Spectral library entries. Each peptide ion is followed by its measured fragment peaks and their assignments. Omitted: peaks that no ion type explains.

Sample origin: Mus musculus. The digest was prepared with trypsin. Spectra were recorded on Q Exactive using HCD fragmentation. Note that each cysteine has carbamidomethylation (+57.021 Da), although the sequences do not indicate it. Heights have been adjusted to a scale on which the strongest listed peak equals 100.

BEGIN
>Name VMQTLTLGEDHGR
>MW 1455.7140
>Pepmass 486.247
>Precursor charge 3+
1098.550 / 9 "y10"; 997.508 / 17 "y9"
884.423 / 52 "y8"; 783.377 / 43 "y7"
670.292 / 100 "y6"; 613.268 / 10 "y5"
605.305 / 19 "y11-H2O^2 M+1"; 604.805 / 15 "y11-H2O^2"
549.785 / 8 "y10^2"; 540.777 / 5 "y10-H2O^2"
499.257 / 9 "y9^2"; 484.228 / 17 "y4"
442.717 / 15 "y8^2"; 392.191 / 19 "y7^2"
369.200 / 60 "y3"; 361.154 / 6 "int(MQT)"
335.650 / 13 "y6^2"; 316.188 / 6 "int(TLT)"
298.177 / 10 "int(TLT-H2O)"; 260.107 / 14 "int(MQ)"
232.141 / 12 "y2"; 231.117 / 14 "b2"
230.115 / 10 "int(QT)"; 215.140 / 23 "int(TL)"
212.103 / 16 "int(QT-H2O)"; 203.122 / 77 "a2"
197.129 / 9 "int(TL-H2O)"; 187.145 / 48 "int(TL-CO)"
175.119 / 15 "y1"; 110.072 / 12 "imm(H)"
104.054 / 33 "imm(M)"; 101.072 / 27 "imm(Q)"
END
ID confidence: 99%